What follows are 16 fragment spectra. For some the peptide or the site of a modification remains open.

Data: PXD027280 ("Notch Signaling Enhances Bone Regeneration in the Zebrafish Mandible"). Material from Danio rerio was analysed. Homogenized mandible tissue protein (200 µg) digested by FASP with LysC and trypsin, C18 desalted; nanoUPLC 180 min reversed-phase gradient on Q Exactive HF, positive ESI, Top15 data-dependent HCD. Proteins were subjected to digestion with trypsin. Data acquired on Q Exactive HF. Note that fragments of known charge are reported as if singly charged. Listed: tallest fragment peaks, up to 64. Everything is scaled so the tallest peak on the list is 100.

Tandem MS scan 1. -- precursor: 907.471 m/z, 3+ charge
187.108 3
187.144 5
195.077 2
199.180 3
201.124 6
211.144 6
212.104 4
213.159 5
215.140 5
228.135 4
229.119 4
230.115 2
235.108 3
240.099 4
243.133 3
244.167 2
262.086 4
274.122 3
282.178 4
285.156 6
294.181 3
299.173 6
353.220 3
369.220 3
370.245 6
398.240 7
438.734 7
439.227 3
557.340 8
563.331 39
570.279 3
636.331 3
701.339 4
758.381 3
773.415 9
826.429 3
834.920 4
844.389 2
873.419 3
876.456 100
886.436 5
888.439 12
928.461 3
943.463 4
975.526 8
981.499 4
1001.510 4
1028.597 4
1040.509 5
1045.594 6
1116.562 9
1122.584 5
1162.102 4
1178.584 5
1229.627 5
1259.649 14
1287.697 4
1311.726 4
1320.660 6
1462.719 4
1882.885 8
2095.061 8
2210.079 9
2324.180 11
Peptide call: AIGGVIDVIGNIDPNQFVPSEPPPPR and a sodium ion in place of a proton (+21.982 Da), position not fixed by the fragments
Probability correct: 0.40
Runners-up: -
Neutral mass: 2719.391 Da
Fragment ions:
m/z 369.220: y3
m/z 563.331: y5
m/z 876.456: y8
m/z 438.734: y8^2
m/z 975.526: y9
m/z 1122.584: y10
m/z 1882.885: y17
m/z 2095.061: y19
m/z 2210.079: y20
m/z 1162.102: y21^2
m/z 299.173: b4
m/z 398.240: b5
m/z 1259.649: b13
m/z 370.245: a5
m/z 201.124: int ID-CO
m/z 212.104: int PN
m/z 213.159: int VI
m/z 228.135: int NI
m/z 229.119: int ID
m/z 285.156: int IGN

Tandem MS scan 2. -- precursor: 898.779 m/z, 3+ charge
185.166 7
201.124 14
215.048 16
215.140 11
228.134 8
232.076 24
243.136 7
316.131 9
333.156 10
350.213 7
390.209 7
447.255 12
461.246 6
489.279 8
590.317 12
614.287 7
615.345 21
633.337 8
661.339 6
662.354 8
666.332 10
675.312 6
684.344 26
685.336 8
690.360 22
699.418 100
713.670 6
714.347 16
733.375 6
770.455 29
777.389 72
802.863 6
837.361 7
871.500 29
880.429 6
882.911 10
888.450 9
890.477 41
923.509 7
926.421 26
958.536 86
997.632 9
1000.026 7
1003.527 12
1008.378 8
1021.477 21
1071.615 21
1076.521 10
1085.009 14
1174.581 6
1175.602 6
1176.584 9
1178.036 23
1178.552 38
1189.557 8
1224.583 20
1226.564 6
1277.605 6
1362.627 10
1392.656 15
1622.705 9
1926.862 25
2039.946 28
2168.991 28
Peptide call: KNTISAPDTFSSDEEISTAPLVTNR via the M+1 peak
Probability correct: 0.90
Runners-up: -
Calculated monoisotopic mass: 2692.3192 Da
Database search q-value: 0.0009
Species: Danio rerio
Neutral mass: 2693.315 Da (M+1 peak)
Fragment ions:
m/z 390.209: y3
m/z 489.279: y4
m/z 699.418: y6
m/z 350.213: y6^2
m/z 770.455: y7
m/z 871.500: y8
m/z 958.536: y9
m/z 1071.615: y10
m/z 615.345: b6
m/z 1622.705: b15
m/z 714.347: y13-NH3^2
m/z 802.863: b15-H2O^2

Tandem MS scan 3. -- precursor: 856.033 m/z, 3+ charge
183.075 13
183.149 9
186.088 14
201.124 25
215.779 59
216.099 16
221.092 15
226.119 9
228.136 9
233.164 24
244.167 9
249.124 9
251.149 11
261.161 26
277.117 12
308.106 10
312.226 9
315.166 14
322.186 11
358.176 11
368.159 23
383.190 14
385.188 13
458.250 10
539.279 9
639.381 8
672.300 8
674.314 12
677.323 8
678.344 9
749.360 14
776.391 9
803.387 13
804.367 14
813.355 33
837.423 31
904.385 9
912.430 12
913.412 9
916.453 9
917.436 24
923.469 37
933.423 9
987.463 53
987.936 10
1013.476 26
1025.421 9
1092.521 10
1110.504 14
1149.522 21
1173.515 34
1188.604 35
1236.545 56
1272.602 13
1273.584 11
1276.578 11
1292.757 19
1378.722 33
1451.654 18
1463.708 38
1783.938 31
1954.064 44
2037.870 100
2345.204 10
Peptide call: YGFC(cam)PMAAHEEVC(cam)TVNDVM(ox)YR via the M+1 peak
Probability correct: 0.85
Runners-up: -
Calculated monoisotopic mass: 2564.0593 Da
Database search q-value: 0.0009
Species: Danio rerio
Neutral mass: 2565.077 Da (M+1 peak)
Fragment ions:
m/z 813.355: y6
m/z 912.430: y7
m/z 1013.476: y8
m/z 1173.515: y9
m/z 2037.870: y17
m/z 221.092: b2
m/z 368.159: b3
m/z 749.360: y6-CH4SO

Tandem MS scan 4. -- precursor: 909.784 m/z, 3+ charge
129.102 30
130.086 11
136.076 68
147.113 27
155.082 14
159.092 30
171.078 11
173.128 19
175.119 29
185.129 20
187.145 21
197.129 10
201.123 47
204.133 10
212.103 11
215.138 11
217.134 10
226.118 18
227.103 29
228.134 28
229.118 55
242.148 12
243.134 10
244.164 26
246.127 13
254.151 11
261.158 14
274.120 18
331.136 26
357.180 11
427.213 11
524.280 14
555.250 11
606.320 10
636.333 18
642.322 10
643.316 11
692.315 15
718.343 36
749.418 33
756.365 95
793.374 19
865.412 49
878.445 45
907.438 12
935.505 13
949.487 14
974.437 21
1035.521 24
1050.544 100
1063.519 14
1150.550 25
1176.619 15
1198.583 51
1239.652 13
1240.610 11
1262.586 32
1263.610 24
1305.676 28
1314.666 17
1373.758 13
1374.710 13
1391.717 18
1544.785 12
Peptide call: LAAEC(cam)FPANIQVVYDGLFGANTNNK via the M+1 peak
Probability correct: 0.90
Runners-up: -
Calculated monoisotopic mass: 2725.3170 Da
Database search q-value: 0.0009
Species: Danio rerio
Neutral mass: 2726.330 Da (M+1 peak)
Fragment ions:
m/z 147.113: y1
m/z 261.158: y2
m/z 718.343: y7
m/z 865.412: y8
m/z 1035.521: y10
m/z 1150.550: y11
m/z 756.365: y14^2
m/z 185.129: b2
m/z 692.315: b6
m/z 974.437: b9
m/z 1314.666: b12
m/z 129.102: y1-H2O
m/z 130.086: y1-NH3
m/z 643.316: y6-H2O
m/z 1262.586: y23-H2O^2
m/z 524.280: int PANIQ
m/z 136.076: imm(Y)

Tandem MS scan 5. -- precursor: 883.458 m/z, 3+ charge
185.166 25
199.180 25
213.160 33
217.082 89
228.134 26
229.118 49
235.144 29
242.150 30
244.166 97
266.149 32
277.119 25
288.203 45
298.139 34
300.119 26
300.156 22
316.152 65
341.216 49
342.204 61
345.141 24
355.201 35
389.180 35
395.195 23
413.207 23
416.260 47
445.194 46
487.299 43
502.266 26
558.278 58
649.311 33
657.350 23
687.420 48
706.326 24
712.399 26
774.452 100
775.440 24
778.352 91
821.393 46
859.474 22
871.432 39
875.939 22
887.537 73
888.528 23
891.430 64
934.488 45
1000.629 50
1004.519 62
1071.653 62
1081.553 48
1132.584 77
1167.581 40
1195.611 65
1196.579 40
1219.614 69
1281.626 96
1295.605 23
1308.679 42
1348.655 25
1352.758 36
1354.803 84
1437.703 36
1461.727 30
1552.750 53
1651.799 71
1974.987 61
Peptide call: SEVELVQLVVDGVNYLIEC(cam)EK(cam)R
Probability correct: 0.60
Runners-up: SEVELVQLVVDGVNYLIEC(cam)E(cam)KR (0.10)
These differ only in where the modification sits.
Neutral mass: 2647.352 Da
Fragment ions (best match):
m/z 649.311: y4
m/z 778.352: y5
m/z 891.430: y6
m/z 1004.519: y7
m/z 1167.581: y8
m/z 1281.626: y9
m/z 1437.703: y11
m/z 1552.750: y12
m/z 1651.799: y13
m/z 875.939: y14^2
m/z 217.082: b2
m/z 316.152: b3
m/z 445.194: b4
m/z 558.278: b5
m/z 657.350: b6
m/z 1974.987: y16-NH3
m/z 298.139: b3-H2O
m/z 342.204: int VEL

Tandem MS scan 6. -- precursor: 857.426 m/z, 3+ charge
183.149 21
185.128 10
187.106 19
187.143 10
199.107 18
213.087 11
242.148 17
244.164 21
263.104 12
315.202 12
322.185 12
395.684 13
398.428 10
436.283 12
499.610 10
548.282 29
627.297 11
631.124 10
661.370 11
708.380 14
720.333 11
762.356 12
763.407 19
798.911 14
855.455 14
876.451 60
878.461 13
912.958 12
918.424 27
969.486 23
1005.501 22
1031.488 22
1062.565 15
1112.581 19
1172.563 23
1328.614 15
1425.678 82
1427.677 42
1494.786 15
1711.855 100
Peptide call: IEM(ox)SELAQILPTEENFLLC(cam)FR via the M+1 peak
Probability correct: 0.90
Runners-up: -
Calculated monoisotopic mass: 2568.2604 Da
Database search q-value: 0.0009
Neutral mass: 2569.256 Da (M+1 peak)
Fragment ions:
m/z 322.185: y2
m/z 708.380: y5
m/z 855.455: y6
m/z 969.486: y7
m/z 1328.614: y10
m/z 1425.678: y11
m/z 918.424: b8
m/z 1031.488: b9

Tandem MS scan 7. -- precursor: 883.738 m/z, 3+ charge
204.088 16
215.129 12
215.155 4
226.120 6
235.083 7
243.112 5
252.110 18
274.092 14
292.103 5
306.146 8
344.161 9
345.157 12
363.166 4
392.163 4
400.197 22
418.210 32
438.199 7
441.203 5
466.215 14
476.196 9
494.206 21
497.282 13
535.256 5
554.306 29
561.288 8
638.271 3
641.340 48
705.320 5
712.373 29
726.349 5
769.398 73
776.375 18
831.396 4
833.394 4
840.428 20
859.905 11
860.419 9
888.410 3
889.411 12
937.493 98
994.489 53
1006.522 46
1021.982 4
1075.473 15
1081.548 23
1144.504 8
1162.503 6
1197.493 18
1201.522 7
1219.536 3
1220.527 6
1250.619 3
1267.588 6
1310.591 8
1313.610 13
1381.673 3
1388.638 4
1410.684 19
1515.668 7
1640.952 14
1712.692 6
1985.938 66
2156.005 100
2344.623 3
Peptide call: GFTGMP(ox)GPP(ox)GPP(ox)GPSGESGPAGASGPAGPR
Probability correct: 0.65
Runners-up: -
Neutral mass: 2648.192 Da
Fragment ions:
m/z 497.282: y5
m/z 554.306: y6
m/z 641.340: y7
m/z 712.373: y8
m/z 769.398: y9
m/z 840.428: y10
m/z 937.493: y11
m/z 994.489: y12
m/z 1081.548: y13
m/z 1267.588: y15
m/z 726.349: y17^2
m/z 859.905: y20^2
m/z 888.410: y21^2
m/z 1985.938: y23
m/z 1021.982: y24^2
m/z 2156.005: y25
m/z 306.146: b3
m/z 363.166: b4
m/z 494.206: b5
m/z 1712.692: b19
m/z 345.157: b4-H2O
m/z 476.196: b5-H2O
m/z 466.215: a5
m/z 226.120: int GPA
m/z 438.199: int P(ox)GPP(ox)G

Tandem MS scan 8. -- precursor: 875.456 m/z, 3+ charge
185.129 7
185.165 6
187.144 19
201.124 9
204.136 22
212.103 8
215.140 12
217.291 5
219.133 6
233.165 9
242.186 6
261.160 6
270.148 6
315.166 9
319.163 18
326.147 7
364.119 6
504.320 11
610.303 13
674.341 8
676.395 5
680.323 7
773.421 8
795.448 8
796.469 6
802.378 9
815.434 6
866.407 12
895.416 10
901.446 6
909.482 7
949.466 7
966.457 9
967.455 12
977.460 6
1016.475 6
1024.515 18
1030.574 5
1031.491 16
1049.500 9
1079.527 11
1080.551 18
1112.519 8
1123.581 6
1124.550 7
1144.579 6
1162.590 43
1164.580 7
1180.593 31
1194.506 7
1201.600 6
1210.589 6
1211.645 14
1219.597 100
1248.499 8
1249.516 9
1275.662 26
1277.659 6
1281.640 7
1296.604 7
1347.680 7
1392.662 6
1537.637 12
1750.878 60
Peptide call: KGEPFEM(ox)LTIIKPEGYQVQVN(deam)GK via the M+2 peak
Probability correct: 0.70
Runners-up: -
Neutral mass: 2623.346 Da (M+2 peak)
Fragment ions:
m/z 204.136: y2
m/z 319.163: y3
m/z 773.421: y7
m/z 1219.597: y11
m/z 610.303: y11^2
m/z 1347.680: y12
m/z 674.341: y12^2
m/z 315.166: b3
m/z 1049.500: b9
m/z 1162.590: b10
m/z 1275.662: b11
m/z 815.434: b14^2
m/z 1201.600: y11-H2O
m/z 1210.589: y21-NH3^2
m/z 1031.491: b9-H2O
m/z 1144.579: b10-H2O

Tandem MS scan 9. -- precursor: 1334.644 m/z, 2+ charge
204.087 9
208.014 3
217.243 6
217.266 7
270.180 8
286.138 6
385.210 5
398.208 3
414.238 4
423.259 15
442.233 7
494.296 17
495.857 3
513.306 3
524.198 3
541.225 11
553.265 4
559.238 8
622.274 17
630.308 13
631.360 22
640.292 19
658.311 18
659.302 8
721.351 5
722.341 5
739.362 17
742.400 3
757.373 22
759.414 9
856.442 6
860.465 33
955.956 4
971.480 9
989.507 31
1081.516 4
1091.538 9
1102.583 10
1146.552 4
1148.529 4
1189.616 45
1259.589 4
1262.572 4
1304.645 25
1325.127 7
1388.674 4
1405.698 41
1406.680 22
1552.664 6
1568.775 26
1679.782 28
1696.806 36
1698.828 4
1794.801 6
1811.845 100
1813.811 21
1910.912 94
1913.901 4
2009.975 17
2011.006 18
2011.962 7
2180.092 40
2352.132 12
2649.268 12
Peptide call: VSEGN(deam)GLVVDQYTDSLETQHAYIK via the M+1 peak
Probability correct: 0.90
Runners-up: -
Calculated monoisotopic mass: 2666.2712 Da
Species: Danio rerio
Neutral mass: 2667.273 Da (M+1 peak)
Fragment ions:
m/z 423.259: y3
m/z 494.296: y4
m/z 631.360: y5
m/z 759.414: y6
m/z 860.465: y7
m/z 989.507: y8
m/z 1102.583: y9
m/z 1189.616: y10
m/z 1304.645: y11
m/z 1405.698: y12
m/z 1568.775: y13
m/z 1696.806: y14
m/z 1811.845: y15
m/z 1910.912: y16
m/z 955.956: y16^2
m/z 2009.975: y17
m/z 2180.092: y19
m/z 2352.132: y21
m/z 658.311: b7
m/z 757.373: b8
m/z 856.442: b9
m/z 971.480: b10
m/z 1262.572: b12
m/z 742.400: y6-NH3
m/z 1388.674: y12-NH3
m/z 1679.782: y14-NH3
m/z 1794.801: y15-NH3
m/z 640.292: b7-H2O
m/z 739.362: b8-H2O
m/z 1081.516: b11-H2O
m/z 630.308: a7
m/z 1325.127: prec-H2O^2
m/z 270.180: int GLV
m/z 286.138: int N(deam)GL
m/z 385.210: int N(deam)GLV
m/z 442.233: int VVDQ

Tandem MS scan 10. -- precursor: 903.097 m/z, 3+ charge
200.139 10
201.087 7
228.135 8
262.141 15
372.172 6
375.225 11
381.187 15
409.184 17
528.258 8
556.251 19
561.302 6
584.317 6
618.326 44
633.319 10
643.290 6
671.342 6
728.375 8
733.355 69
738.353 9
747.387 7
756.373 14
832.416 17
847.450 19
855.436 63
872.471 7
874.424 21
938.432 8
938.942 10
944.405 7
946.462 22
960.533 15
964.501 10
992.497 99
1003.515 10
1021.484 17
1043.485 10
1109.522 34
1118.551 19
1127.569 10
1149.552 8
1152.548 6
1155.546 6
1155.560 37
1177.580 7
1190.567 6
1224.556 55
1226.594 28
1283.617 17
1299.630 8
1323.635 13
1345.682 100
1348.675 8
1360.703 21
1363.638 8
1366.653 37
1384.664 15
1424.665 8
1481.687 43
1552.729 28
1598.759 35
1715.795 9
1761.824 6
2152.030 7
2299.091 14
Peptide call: AEAHFSLVHYAGTVDYNVN(deam)GWLDK
Probability correct: 0.99
Runners-up: -
Calculated monoisotopic mass: 2706.2714 Da
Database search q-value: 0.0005
Species: Danio rerio
Neutral mass: 2706.269 Da
Fragment ions:
m/z 262.141: y2
m/z 375.225: y3
m/z 561.302: y4
m/z 618.326: y5
m/z 733.355: y6
m/z 832.416: y7
m/z 946.462: y8
m/z 1109.522: y9
m/z 1224.556: y10
m/z 1323.635: y11
m/z 1424.665: y12
m/z 1481.687: y13
m/z 1552.729: y14
m/z 1715.795: y15
m/z 2152.030: y19
m/z 2299.091: y20
m/z 201.087: b2
m/z 409.184: b4
m/z 556.251: b5
m/z 643.290: b6
m/z 756.373: b7
m/z 855.436: b8
m/z 992.497: b9
m/z 1155.560: b10
m/z 1226.594: b11
m/z 1283.617: b12
m/z 1384.664: b13
m/z 1598.759: b15
m/z 1761.824: b16
m/z 938.432: b17^2
m/z 738.353: b7-H2O
m/z 1366.653: b13-H2O
m/z 381.187: a4
m/z 528.258: a5
m/z 728.375: a7
m/z 964.501: a9
m/z 1127.569: a10
m/z 938.942: b17^2 isotope

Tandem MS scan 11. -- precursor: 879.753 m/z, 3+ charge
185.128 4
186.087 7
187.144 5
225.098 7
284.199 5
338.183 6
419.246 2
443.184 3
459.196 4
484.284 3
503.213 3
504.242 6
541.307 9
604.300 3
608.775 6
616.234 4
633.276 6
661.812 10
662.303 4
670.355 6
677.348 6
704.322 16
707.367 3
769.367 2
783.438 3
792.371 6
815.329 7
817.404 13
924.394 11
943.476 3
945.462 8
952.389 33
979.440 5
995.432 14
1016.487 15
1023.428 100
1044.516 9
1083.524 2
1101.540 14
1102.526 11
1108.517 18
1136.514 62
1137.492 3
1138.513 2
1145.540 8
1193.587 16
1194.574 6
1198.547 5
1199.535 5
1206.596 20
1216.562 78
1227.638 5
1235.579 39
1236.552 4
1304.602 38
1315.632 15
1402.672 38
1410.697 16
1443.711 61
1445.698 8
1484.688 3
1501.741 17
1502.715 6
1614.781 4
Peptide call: FDSHEGAAHAIVSVN(deam)GTC(cam)IEGHTVK
Probability correct: 0.99
Runners-up: -
Calculated monoisotopic mass: 2636.2289 Da
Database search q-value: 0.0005
Species: Danio rerio
Neutral mass: 2636.237 Da
Fragment ions:
m/z 484.284: y4
m/z 541.307: y5
m/z 670.355: y6
m/z 783.438: y7
m/z 943.476: y8
m/z 1044.516: y9
m/z 1101.540: y10
m/z 1216.562: y11
m/z 608.775: y11^2
m/z 1315.632: y12
m/z 1402.672: y13
m/z 1501.741: y14
m/z 616.234: b5
m/z 815.329: b8
m/z 952.389: b9
m/z 1023.428: b10
m/z 1136.514: b11
m/z 1235.579: b12
m/z 661.812: b13^2
m/z 1083.524: y10-H2O
m/z 1198.547: y11-H2O
m/z 1199.535: y11-NH3
m/z 1484.688: y14-NH3
m/z 503.213: b10-H2O^2
m/z 1304.602: b13-H2O
m/z 1137.492: b22-NH3^2
m/z 924.394: a9
m/z 995.432: a10
m/z 1108.517: a11
m/z 185.128: int AI
m/z 225.098: int SH
m/z 284.199: int AIV
m/z 338.183: int HTV

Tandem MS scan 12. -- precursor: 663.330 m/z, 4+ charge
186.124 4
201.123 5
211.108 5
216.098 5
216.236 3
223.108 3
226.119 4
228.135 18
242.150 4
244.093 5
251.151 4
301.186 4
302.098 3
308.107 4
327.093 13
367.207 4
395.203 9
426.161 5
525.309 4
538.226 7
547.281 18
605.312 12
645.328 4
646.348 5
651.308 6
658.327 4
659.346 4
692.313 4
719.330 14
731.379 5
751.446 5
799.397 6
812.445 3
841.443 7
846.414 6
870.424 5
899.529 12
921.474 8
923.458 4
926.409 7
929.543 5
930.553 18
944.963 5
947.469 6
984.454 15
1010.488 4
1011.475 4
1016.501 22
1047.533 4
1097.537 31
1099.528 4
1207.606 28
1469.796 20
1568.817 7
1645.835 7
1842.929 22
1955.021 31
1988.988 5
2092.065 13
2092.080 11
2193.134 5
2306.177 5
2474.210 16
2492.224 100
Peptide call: SAGEDVHLC(cam)IQQRPVLQN(deam)GPTSSR
Probability correct: 0.80
Runners-up: -
Neutral mass: 2649.291 Da
Fragment ions:
m/z 547.281: y5
m/z 719.330: y7
m/z 1568.817: y14
m/z 841.443: y15^2
m/z 921.474: y16^2
m/z 1955.021: y17
m/z 2092.065: y18
m/z 2306.177: y20
m/z 2492.224: y22
m/z 216.098: b3
m/z 2474.210: y22-H2O
m/z 302.098: int GED

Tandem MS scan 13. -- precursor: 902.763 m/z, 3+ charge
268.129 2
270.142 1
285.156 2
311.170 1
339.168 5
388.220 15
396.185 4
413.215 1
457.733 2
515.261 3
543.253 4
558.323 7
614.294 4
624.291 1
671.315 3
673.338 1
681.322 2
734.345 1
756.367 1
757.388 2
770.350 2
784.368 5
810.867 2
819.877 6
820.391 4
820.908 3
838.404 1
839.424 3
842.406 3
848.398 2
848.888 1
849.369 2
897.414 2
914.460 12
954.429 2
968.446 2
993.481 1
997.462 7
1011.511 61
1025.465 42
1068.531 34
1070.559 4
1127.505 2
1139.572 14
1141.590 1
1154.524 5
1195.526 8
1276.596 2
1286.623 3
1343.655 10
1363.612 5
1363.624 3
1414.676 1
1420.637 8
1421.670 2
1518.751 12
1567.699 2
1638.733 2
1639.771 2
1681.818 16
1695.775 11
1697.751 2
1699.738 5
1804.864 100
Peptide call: GPP(ox)GERGETGAP(ox)GPAGFAGPP(ox)GADGLP(ox)GAK
Probability correct: 0.70
Runners-up: -
Neutral mass: 2705.267 Da
Fragment ions:
m/z 388.220: y4
m/z 558.323: y6
m/z 673.338: y7
m/z 914.460: y10
m/z 457.733: y10^2
m/z 1011.511: y11
m/z 1068.531: y12
m/z 1139.572: y13
m/z 1286.623: y14
m/z 1343.655: y15
m/z 1414.676: y16
m/z 756.367: y17^2
m/z 1681.818: y19
m/z 1276.596: y28^2
m/z 268.129: b3
m/z 897.414: b9
m/z 954.429: b10
m/z 1025.465: b11
m/z 1195.526: b13
m/z 1363.624: b15
m/z 1420.637: b16
m/z 1567.699: b17
m/z 784.368: b17^2
m/z 1638.733: b18
m/z 819.877: b18^2
m/z 1695.775: b19
m/z 848.398: b19^2
m/z 993.481: y11-H2O
m/z 810.867: b18-H2O^2
m/z 339.168: int AP(ox)GP
m/z 396.185: int P(ox)GPAG
m/z 543.253: int P(ox)GPAGF

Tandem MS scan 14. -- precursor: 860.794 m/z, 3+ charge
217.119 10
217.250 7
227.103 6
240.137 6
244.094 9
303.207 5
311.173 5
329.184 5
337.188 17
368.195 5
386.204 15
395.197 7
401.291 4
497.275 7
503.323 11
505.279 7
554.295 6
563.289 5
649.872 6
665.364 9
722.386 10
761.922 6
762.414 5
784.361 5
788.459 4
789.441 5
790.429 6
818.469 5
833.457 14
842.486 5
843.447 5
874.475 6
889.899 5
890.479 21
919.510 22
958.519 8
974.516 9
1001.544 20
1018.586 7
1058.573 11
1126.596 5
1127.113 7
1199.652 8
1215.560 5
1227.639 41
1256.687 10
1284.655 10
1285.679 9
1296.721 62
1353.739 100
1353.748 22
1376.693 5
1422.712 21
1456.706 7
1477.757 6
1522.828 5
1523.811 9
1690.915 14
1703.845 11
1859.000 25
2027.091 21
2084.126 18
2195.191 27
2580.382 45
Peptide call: KAEPAPAPAPAPEPPK(cam)ADAVDLSGVK
Probability correct: 0.20
Runners-up: K(cam)AEPAPAPAPAPEPPKADAVDLSGVK (0.10)
These differ only in where the modification sits.
Neutral mass: 2579.360 Da
Fragment ions (best match):
m/z 303.207: y3
m/z 503.323: y5
m/z 788.459: y8
m/z 974.516: y10
m/z 1256.687: y12
m/z 1353.739: y13
m/z 790.429: y15^2
m/z 874.475: y17^2
m/z 958.519: y19^2
m/z 2084.126: y21
m/z 1126.596: y23^2
m/z 329.184: b3
m/z 497.275: b5
m/z 665.364: b7
m/z 762.414: b8
m/z 833.457: b9
m/z 1001.544: b11
m/z 1227.639: b13
m/z 311.173: b3-H2O
m/z 240.137: b5-H2O^2
m/z 1199.652: a13
m/z 2580.382: prec
m/z 337.188: int PAPA
m/z 395.197: int EPAP
m/z 505.279: int PAPAPA
m/z 563.289: int PAPAPE

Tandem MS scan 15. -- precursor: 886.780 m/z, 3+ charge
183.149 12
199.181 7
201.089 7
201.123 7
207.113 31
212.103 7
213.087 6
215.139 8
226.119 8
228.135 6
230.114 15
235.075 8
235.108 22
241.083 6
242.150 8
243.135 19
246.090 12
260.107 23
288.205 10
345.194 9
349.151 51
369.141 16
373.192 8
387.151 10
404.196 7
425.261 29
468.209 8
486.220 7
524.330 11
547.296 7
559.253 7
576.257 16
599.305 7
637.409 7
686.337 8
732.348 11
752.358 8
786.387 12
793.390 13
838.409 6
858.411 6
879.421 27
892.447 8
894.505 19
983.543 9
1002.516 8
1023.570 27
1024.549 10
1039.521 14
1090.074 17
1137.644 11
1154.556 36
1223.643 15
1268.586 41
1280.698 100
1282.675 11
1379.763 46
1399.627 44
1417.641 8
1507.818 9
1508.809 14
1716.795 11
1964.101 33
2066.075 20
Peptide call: YANMLN(-nh3)GYQLQVGSLEEQLVHLR
Probability correct: 0.50
Runners-up: YANMLNGYQ(-nh3)LQVGSLEEQLVHLR (0.20)
These differ only in where the modification sits.
Neutral mass: 2657.318 Da
Fragment ions (best match):
m/z 288.205: y2
m/z 425.261: y3
m/z 524.330: y4
m/z 637.409: y5
m/z 894.505: y7
m/z 1023.570: y8
m/z 1280.698: y11
m/z 1379.763: y12
m/z 1507.818: y13
m/z 2066.075: y18
m/z 1090.074: y19^2
m/z 235.108: b2
m/z 349.151: b3
m/z 1024.549: y18-H2O^2
m/z 576.257: b5-NH3
m/z 1417.641: b13-H2O
m/z 207.113: a2
m/z 201.123: int SL
m/z 215.139: int LE-CO
m/z 228.135: int QV
m/z 242.150: int QL
m/z 243.135: int LE
m/z 246.090: int NM
m/z 369.141: int EEQ-H2O
m/z 387.151: int EEQ
m/z 1508.809: y13 isotope

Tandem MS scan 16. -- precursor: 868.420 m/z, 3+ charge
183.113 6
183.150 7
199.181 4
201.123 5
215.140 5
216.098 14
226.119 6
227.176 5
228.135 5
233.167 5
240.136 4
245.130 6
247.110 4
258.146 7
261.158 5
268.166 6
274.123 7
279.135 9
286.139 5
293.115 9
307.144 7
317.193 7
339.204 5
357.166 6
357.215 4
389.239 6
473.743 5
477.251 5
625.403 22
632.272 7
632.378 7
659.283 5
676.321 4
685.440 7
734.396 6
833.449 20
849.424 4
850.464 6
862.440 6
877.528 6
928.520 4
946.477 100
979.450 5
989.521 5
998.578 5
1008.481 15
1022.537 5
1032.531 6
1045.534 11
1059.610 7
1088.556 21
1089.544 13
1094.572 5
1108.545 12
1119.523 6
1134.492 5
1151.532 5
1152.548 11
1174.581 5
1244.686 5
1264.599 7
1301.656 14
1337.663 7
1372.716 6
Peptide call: VGEDM(ox)NTIGFAIYEVPDQFVGQR via the M+2 peak
Probability correct: 0.90
Runners-up: -
Calculated monoisotopic mass: 2600.2217 Da
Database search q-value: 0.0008
Species: Danio rerio
Neutral mass: 2602.238 Da (M+2 peak)
Fragment ions:
m/z 734.396: y6
m/z 849.424: y7
m/z 946.477: y8
m/z 473.743: y8^2
m/z 1045.534: y9
m/z 1174.581: y10
m/z 1337.663: y11
m/z 286.139: b3
m/z 1264.599: b12
m/z 1134.492: b11-NH3
m/z 258.146: a3